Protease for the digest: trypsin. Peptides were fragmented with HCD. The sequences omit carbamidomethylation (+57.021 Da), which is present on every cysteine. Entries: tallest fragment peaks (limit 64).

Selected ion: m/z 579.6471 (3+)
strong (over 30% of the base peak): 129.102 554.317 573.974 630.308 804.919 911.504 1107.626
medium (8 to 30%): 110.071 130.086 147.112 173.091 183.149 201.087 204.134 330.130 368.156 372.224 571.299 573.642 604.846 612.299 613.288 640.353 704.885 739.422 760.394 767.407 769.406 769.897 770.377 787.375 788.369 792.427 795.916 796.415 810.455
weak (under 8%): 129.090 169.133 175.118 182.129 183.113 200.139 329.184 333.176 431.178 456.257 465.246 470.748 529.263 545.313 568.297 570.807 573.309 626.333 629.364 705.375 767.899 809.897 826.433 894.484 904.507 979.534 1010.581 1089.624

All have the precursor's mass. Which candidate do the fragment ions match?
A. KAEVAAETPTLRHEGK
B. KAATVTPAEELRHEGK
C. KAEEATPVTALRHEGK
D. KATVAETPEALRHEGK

Result: C, KAEEATPVTALRHEGK. Matched b and y ions: 12 for A, 11 for B, 23 for C and 11 for D.

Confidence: confident
Fragment ions: 110.071 imm. H, 129.102 y1-H2O, 130.086 y1-NH3, 147.112 y1, 173.091 int(AT), 182.129 b2-H2O, 183.113 b2-NH3, 200.139 b2, 201.087 int(AE), 204.134 y2, 329.184 b3, 330.130 int(AEE), 333.176 y3, 431.178 int(EEAT), 456.257 y8^2+, 529.263 b5, 545.313 y10-H2O^2+, 554.317 y10^2+, 573.642 p-H2O^3+, 573.974 p-NH3^3+, 604.846 y11^2+, 612.299 b6-H2O, 613.288 b6-NH3, 626.333 y5, 630.308 b6, 640.353 y12^2+, 704.885 y13^2+, 739.422 y6, 760.394 y14-H2O^2+, 767.407 b14^2+, 769.406 y14^2+, 795.916 b15^2+, 796.415 y15-NH3^2+, 804.919 y15^2+, 810.455 y7, 826.433 b8, 894.484 y8-NH3, 911.504 y8, 1010.581 y9, 1089.624 y10-H2O, 1107.626 y10